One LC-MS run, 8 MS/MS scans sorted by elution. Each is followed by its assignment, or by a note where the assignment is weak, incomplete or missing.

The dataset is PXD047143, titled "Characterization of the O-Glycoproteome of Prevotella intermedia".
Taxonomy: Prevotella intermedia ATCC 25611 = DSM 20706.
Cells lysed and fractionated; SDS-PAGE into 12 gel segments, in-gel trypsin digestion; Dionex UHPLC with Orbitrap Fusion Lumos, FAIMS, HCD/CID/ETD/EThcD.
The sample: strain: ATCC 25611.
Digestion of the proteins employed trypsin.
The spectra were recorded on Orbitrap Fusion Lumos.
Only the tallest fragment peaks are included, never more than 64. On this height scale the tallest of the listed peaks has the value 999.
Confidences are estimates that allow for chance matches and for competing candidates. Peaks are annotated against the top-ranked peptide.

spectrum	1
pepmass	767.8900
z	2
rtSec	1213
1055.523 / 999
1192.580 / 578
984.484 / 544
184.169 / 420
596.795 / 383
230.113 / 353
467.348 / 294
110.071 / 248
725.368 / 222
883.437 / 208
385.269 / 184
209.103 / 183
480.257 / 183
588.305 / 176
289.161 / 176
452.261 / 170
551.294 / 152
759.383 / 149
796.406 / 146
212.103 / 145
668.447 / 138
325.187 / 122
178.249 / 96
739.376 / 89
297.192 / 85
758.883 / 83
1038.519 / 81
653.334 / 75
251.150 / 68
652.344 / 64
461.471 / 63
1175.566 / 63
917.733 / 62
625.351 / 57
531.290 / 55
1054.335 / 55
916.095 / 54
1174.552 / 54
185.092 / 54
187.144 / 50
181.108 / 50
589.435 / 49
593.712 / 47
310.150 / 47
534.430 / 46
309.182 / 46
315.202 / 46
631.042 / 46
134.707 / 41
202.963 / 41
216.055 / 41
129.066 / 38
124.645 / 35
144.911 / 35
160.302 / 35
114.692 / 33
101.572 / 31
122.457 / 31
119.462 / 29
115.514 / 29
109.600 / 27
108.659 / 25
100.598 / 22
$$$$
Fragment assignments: y2+ +NR = 289.161; y4+ +LE = 531.290; y5+ +G = 588.305; y6+ +H = 725.368; y7+ +A = 796.406; y8+ +S = 883.437; y9+ +T = 984.484; y10+ +A = 1055.523; y11+ +H = 1192.580; y11++ = 596.795; y12++ +I = 653.334; b2+ +GA = 129.066; b3+ +T = 230.113; b5+ +IH = 480.257; b6+ +A = 551.294; b7+ +T = 652.344; b8+ +S = 739.376; b3-H2O+ = 212.103; b4-H2O+ = 325.187; a5+ = 452.261; precursor-H2O++ = 758.883; precursor-NH3++ = 759.383; int HA-CO = 181.108; int HA = 209.103; int IH = 251.150; int HAT = 310.150; imm(H) = 110.071
Sequences that fit:
1. GATIHATSAHGLENR	99%
Cleavages seen: 11 of 14 | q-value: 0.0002 | Observed mass: 1533.765 Da | Termini: one end was not made by the enzyme | Residues the ladder does not order: G1-A2, L12-E13, N14-R15

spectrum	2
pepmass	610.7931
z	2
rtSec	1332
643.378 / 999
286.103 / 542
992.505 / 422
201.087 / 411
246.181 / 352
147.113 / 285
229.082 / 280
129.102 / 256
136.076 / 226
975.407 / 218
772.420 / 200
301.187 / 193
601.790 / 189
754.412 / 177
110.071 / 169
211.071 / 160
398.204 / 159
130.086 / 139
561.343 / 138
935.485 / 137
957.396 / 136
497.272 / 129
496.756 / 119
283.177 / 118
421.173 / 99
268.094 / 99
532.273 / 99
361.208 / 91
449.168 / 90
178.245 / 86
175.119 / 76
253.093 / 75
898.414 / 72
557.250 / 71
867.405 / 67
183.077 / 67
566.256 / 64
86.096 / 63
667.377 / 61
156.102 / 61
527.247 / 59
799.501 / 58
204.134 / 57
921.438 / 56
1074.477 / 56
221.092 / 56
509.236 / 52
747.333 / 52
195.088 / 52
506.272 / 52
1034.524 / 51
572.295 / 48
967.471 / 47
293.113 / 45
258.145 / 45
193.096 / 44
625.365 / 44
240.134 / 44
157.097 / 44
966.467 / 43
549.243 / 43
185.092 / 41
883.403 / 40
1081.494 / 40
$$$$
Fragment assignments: y1+ +K = 147.113; y2+ +V = 246.181; y3+ +D = 361.208; y6+ +PGK = 643.378; y7+ +E = 772.420; y8+ +Y = 935.485; y9+ +G = 992.505; y9++ = 496.756; y10++ +A = 532.273; b2+ +[Acetyl]-DA = 229.082; b3+ +G = 286.103; b4+ +Y = 449.168; b9+ = 975.407; b10+ +V = 1074.477; y1-H2O+ = 129.102; y1-NH3+ = 130.086; y6-H2O+ = 625.365; y7-H2O+ = 754.412; b2-H2O+ = 211.071; b3-H2O+ = 268.094; b9-H2O+ = 957.396; a2+ = 201.087; a4+ = 421.173; precursor-H2O++ = 601.790; int GY-CO = 193.096; int GY = 221.092; int PGK = 283.177; int YE = 293.113; int PGKD = 398.204; int PGKDV = 497.272; imm(Y) = 136.076
Sequences that fit:
1. [Acetyl]-DAGYEPGKDVK	80%
Observed mass: 1219.572 Da

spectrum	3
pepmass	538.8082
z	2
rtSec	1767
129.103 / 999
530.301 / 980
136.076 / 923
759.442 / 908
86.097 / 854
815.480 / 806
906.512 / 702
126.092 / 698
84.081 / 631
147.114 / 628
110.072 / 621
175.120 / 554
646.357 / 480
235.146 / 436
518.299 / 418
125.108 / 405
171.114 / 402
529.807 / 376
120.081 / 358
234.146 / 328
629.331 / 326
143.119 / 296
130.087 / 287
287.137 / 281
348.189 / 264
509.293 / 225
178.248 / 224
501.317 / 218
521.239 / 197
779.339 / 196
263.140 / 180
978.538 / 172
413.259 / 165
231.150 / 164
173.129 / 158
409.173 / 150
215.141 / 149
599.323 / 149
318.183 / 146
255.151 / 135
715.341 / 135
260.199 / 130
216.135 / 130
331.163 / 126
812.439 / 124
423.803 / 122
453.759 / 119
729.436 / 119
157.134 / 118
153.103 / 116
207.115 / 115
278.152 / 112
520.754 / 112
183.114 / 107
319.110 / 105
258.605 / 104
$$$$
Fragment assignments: y1+ +K = 147.114; y2+ +S = 234.146; y3+ +N = 348.189; y5+ +GI = 518.299; y6+ +Q = 646.357; y7+ +L = 759.442; y8+ +F = 906.512; y8++ = 453.759; b1+ +[Acetyl]-K = 171.114; b2+ +F = 318.183; b6+ = 729.436; y1-H2O+ = 129.103; y1-NH3+ = 130.087; y2-H2O+ = 216.135; y3-NH3+ = 331.163; y6-NH3+ = 629.331; b3-H2O+ = 413.259; b5-NH3+ = 599.323; a1+ = 143.119; precursor-H2O++ = 529.807; precursor-NH3++ = 530.301; imm(K-NH3) = 84.081; imm(L/I) = 86.097; imm(F) = 120.081
Sequences that fit:
1. [Acetyl]-KFLQGINSK	90%
Cleavages seen: 7 of 8 | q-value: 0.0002 | Observed mass: 1075.602 Da | Residues the ladder does not order: G5-I6

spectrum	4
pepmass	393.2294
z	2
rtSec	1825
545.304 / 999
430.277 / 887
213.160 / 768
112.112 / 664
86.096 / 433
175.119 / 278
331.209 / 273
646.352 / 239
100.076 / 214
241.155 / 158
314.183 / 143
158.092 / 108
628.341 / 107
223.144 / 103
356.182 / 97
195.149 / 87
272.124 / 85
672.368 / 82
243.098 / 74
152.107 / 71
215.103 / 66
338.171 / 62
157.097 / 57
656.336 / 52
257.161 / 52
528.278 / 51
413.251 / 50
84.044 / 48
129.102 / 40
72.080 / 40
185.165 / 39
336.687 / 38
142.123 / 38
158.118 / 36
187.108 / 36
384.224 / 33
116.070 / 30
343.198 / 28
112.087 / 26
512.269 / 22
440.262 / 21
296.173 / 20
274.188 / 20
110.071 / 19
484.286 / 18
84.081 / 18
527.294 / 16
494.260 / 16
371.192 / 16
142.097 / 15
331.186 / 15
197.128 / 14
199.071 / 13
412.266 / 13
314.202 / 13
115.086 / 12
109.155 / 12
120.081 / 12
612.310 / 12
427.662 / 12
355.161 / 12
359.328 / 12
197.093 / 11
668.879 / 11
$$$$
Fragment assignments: y1+ +R = 175.119; y2+ +V = 274.188; y3+ +G = 331.209; y4+ +V = 430.277; y5+ +D = 545.304; y6+ +T = 646.352; b2+ +[Delta:H(2)C(2)]-IT = 241.155; b3+ +D = 356.182; b5+ +VG = 512.269; y1-NH3+ = 158.092; y2-NH3+ = 257.161; y3-NH3+ = 314.183; y4-H2O+ = 412.266; y4-NH3+ = 413.251; y5-H2O+ = 527.294; y5-NH3+ = 528.278; y6-H2O+ = 628.341; b2-H2O+ = 223.144; b3-H2O+ = 338.171; b5-H2O+ = 494.260; a1+ = 112.112; a2+ = 213.160; precursor-H2O++ = 384.224; int VG-CO = 129.102; int VG = 157.097; int DV-CO = 187.108; int DV = 215.103; int DVG = 272.124; int DVGV = 371.192; imm(V) = 72.080; imm(L/I) = 86.096; imm(R-NH3) = 112.087
Sequences that fit:
1. [Delta:H(2)C(2)]-ITDVGVR	85%
Cleavages seen: 6 of 6 | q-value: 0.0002 | From protein: Uncharacterized protein (CUB97_09355, A0A2M8MBF3) | Observed mass: 784.444 Da | Residues the ladder does not order: none

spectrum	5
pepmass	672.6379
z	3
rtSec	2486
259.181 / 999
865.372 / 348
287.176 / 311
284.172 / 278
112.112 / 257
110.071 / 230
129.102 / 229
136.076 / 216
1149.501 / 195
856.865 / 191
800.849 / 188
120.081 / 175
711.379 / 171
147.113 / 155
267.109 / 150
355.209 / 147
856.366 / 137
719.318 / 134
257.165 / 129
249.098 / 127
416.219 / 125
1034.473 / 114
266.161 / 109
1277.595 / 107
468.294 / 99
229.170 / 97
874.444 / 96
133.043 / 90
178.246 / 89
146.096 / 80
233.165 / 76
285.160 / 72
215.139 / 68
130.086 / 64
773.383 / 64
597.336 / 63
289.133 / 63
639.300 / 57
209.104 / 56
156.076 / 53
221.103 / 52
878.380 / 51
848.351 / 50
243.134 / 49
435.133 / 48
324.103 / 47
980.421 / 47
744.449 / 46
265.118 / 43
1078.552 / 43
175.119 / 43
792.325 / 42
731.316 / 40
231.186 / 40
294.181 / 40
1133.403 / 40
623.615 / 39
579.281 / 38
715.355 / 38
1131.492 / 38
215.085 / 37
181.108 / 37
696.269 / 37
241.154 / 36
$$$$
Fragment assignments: y1+ +K = 147.113; y2+ +H = 284.172; y3+ +A = 355.209; y4+ +L = 468.294; y5+ +E = 597.336; y6+ +N = 711.379; y7+ +Y = 874.444; y8+ +C[Carbamidomethyl] = 1034.473; y9+ +D = 1149.501; y10+ +K = 1277.595; y10++ = 639.300; y11++ +C[Carbamidomethyl] = 719.318; y12++ +Y = 800.849; y13++ +E = 865.372; b2+ +[Delta:H(2)C(2)]-FL = 287.176; b3+ +E = 416.219; b4+ +Y = 579.281; y1-H2O+ = 129.102; y1-NH3+ = 130.086; y2-H2O+ = 266.161; y9-H2O+ = 1131.492; y13-H2O++ = 856.366; y13-NH3++ = 856.865; a1+ = 146.096; a2+ = 259.181; int AH-CO = 181.108; int AH = 209.104; int LE-CO = 215.139; int LE = 243.134; int C[Carbamidomethyl]K = 289.133; int YC[Carbamidomethyl] = 324.103; imm(H) = 110.071; imm(F) = 120.081; imm(C(cam)) = 133.043; imm(Y) = 136.076
Sequences that fit:
1. [Delta:H(2)C(2)]-FLEYC[Carbamidomethyl]KDC[Carbamidomethyl]YNELAHK	85%
Cleavages seen: 13 of 14 | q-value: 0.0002 | From protein: Protein translocase subunit SecE (secE, A0A0H5B2U9) | Observed mass: 2014.892 Da | Residues the ladder does not order: F1-L2

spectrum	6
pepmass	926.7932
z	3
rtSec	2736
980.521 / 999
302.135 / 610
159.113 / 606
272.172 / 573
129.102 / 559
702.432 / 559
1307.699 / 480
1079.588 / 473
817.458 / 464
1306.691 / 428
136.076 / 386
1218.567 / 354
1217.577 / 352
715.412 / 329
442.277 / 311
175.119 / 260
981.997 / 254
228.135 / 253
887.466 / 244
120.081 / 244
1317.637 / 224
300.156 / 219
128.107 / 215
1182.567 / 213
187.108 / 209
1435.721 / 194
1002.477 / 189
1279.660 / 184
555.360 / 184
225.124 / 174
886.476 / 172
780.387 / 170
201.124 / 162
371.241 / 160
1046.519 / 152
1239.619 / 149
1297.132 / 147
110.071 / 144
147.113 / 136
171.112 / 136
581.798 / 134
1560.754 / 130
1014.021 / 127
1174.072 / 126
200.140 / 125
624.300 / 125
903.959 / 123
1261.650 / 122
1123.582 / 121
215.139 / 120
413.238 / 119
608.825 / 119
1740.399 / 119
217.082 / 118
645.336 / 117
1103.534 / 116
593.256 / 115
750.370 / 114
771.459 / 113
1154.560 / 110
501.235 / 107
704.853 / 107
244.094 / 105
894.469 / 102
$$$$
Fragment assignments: y1+ +R = 175.119; y2+ +P = 272.172; y3+ +V = 371.241; y4+ +A = 442.277; y5+ +L = 555.360; y6+ +F = 702.432; y7+ +D = 817.458; y8+ +Y = 980.521; y9+ +V = 1079.588; y13++ = 750.370; b2+ +LS = 201.124; b10+ = 1123.582; b12+ +GV = 1279.660; b13++ +E = 704.853; y13-CH4SO+ = 1435.721; b11-H2O++ = 581.798; b12-H2O+ = 1261.650; imm(H) = 110.071; imm(F) = 120.081; imm(Y) = 136.076
Sequences that fit:
1. LSDK[Acetyl]THLTANGVEGSM[Oxidation]VYDFLAVPR	55%
2. [Acetyl]-LSDKTHLTANGVEGSM[Oxidation]VYDFLAVPR	30%
Observed mass: 2777.358 Da

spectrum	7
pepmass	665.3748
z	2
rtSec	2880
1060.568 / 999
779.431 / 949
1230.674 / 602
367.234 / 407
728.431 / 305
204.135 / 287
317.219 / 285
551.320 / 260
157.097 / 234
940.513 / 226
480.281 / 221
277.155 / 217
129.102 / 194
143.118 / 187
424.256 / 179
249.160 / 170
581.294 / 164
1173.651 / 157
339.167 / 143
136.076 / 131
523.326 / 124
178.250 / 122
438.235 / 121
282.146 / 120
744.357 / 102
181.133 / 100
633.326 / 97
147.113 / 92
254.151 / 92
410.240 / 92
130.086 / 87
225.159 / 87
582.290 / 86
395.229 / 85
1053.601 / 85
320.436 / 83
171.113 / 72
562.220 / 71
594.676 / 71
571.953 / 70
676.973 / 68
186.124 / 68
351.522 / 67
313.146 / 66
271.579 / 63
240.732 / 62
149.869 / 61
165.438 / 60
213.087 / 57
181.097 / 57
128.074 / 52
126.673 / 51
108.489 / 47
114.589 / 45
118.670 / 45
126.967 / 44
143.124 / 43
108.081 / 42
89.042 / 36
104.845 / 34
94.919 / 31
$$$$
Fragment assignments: y1+ +K = 147.113; y2+ +G = 204.135; y3+ +L = 317.219; y4+ +Y = 480.281; y10+ = 1060.568; y11+ +L = 1173.651; y12+ +G = 1230.674; b2+ +VG = 157.097; b5+ +LQ[Ammonia-loss]G = 438.235; b6+ +I = 551.320; b8+ +ID = 779.431; y1-NH3+ = 130.086; y2-H2O+ = 186.124; a2+ = 129.102; a5+ = 410.240; a6+ = 523.326; int GL-CO = 143.118; int GL = 171.113; int YL-CO = 249.160; int YL = 277.155; int GLQ[Ammonia-loss] = 282.146; int GLQ[Ammonia-loss]G = 339.167; int LQ[Ammonia-loss]GI = 395.229; imm(Y) = 136.076
Sequences that fit:
1. VGLQ[Ammonia-loss]GIIDAYLGK	70%
Observed mass: 1328.735 Da

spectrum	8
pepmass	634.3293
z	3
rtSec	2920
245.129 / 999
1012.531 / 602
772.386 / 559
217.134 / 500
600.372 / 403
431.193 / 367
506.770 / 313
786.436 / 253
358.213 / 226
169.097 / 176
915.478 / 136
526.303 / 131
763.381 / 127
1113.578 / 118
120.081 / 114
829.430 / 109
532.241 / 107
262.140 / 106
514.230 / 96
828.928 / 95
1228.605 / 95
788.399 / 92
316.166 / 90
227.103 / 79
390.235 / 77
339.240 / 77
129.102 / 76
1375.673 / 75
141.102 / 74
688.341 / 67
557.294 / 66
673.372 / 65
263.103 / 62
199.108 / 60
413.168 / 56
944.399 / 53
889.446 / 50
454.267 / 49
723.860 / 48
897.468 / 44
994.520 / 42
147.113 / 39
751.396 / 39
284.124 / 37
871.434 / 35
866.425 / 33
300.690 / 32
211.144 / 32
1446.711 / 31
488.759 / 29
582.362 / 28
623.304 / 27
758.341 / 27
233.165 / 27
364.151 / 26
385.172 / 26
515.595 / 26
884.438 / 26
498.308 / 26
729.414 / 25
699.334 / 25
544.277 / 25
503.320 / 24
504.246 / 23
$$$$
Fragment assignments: y1+ +K = 147.113; y2+ +D = 262.140; y3+ +K = 390.235; y4+ +L = 503.320; y5+ +P = 600.372; y5++ = 300.690; y6+ +E = 729.414; y7+ +G = 786.436; y8+ +E = 915.478; y9+ +P = 1012.531; y9++ = 506.770; y10+ +T = 1113.578; y10++ = 557.294; y11+ +D = 1228.605; y12+ +F = 1375.673; y12++ = 688.341; y13+ +A = 1446.711; y13++ = 723.860; y14++ +P = 772.386; y15++ +I = 828.928; b2+ +PF = 245.129; b3+ +I = 358.213; b5+ +PA = 526.303; b6+ +F = 673.372; b7+ +D = 788.399; b8+ +T = 889.446; y1-H2O+ = 129.102; y5-H2O+ = 582.362; y8-H2O+ = 897.468; y9-H2O+ = 994.520; y14-H2O++ = 763.381; b8-H2O+ = 871.434; a2+ = 217.134; a5+ = 498.308; int PA-CO = 141.102; int PA = 169.097; int TP = 199.108; int IP = 211.144; int PE = 227.103; int FD = 263.103; int PEG = 284.124; int PAF = 316.166; int PLK = 339.240; int FDT = 364.151; int TPEG = 385.172; int PEGE = 413.168; int PAFD = 431.193; int PLKD = 454.267; int PAFDT = 532.241; int PEGEPL = 623.304; imm(F) = 120.081; y15++ M+1 = 829.430
Sequences that fit:
1. PFIPAFDTPEGEPLKDK	99%
Cleavages seen: 15 of 16 | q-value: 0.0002 | Observed mass: 1899.966 Da | Termini: one end was not made by the enzyme | Residues the ladder does not order: P1-F2